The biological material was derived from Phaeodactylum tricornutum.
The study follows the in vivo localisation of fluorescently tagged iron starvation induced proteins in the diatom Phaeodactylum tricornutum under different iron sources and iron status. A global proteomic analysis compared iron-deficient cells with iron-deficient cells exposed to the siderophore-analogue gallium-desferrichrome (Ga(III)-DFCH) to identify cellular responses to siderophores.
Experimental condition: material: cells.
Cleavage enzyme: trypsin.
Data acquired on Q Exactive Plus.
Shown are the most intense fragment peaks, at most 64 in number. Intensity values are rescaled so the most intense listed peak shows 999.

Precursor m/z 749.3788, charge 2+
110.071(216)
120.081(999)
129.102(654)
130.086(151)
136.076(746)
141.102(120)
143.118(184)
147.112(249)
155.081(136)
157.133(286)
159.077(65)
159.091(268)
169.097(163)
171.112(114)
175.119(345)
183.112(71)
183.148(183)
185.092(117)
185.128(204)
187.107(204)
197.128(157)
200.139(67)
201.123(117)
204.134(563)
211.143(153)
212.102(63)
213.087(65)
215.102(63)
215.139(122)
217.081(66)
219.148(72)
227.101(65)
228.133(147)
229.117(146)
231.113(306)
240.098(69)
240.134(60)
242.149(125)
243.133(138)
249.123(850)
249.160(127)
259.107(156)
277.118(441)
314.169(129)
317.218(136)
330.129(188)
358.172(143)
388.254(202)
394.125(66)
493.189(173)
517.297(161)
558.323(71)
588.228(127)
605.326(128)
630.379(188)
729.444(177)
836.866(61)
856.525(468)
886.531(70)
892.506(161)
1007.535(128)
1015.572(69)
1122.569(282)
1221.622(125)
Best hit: none found
Observed mass: 1496.743 Da